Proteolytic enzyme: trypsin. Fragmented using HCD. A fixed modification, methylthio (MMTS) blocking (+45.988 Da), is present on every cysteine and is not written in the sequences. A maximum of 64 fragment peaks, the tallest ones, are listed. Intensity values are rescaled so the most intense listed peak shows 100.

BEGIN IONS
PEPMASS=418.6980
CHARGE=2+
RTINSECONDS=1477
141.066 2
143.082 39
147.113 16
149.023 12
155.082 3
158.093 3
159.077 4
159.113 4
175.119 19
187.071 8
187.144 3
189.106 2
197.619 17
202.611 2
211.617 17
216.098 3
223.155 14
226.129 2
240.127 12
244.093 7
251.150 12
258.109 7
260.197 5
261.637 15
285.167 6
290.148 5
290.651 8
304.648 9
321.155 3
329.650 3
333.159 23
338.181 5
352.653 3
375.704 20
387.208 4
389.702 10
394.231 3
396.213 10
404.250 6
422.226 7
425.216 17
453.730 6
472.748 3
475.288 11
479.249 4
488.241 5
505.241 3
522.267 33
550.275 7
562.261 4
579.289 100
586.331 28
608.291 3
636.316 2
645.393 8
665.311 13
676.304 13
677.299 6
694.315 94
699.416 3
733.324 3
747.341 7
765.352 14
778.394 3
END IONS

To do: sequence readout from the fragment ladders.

The 2+ precursor ion, m/z 418.6980, has neutral mass 835.381 Da.

y series, C-terminal residue first, counted from water plus a proton (19.018):
y1 175.119: +156.101 = R
y2 338.181: +163.062 = Y
y3 425.216: +87.035 = S
y4 522.267: +97.051 = P
y5 579.289: +57.022 = G
y6 694.315: +115.026 = D
y7 765.352: +71.037 = A
Intact peptide (MH+) less the final y ion: 71.04 = A

Take a proton (1.007) as the start and read the b series from the N-terminus:
b2 143.082: +142.075 = maybe A + A
b3 258.109: +115.027 = D

The peptide in the match is AADGPSYR, at 835.382 Da by calculation.

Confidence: almost certain, 99%
Explained peaks: 143.082 b2 | 155.082 internal GP | 158.093 y1-17 | 159.077 internal AD-28 | 175.119 y1 | 187.071 internal AD | 244.093 internal ADG | 258.109 b3 | 261.637 y4^2 | 290.148 y5^2 | 321.155 y2-17 | 338.181 y2 | 425.216 y3 | 505.241 y4-17 | 522.267 y4 | 562.261 y5-17 | 579.289 y5 | 676.304 y6-18 | 694.315 y6 | 747.341 y7-18 | 765.352 y7